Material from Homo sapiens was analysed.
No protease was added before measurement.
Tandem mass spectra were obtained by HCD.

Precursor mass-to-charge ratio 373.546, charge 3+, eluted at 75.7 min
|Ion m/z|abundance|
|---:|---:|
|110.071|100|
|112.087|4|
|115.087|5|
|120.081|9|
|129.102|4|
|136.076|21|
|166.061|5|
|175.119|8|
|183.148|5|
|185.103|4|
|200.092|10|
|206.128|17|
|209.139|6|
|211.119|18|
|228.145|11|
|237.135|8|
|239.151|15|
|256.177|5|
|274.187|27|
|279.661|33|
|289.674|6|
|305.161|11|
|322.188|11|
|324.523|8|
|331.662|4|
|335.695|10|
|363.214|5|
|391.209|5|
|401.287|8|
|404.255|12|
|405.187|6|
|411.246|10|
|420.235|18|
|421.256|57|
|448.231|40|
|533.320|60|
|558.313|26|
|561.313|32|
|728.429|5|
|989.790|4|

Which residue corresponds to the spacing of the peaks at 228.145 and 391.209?
The gap equals 163.064 and corresponds to tyrosine (Y), which has a residue mass of 163.063.

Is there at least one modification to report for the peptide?
None.

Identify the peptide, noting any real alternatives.
ARYGLHVRF [firm, 99%]

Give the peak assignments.
322.188: y2
421.256: y3
558.313: y4
279.661: y4++
228.145: b2
391.209: b3
448.231: b4
561.313: b5
305.161: y2-NH3
211.119: b2-NH3
363.214: a3
420.235: a4
533.320: a5
209.139: internal HV-CO
237.135: internal HV
256.177: internal VR
110.071: Imm-H
112.087: Imm-R-NH3
120.081: Imm-F
136.076: Imm-Y

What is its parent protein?
2-oxoglutarate and iron-dependent oxygenase domain-containing protein 2 (OGFOD2, Q6N063), residues 24 to 32.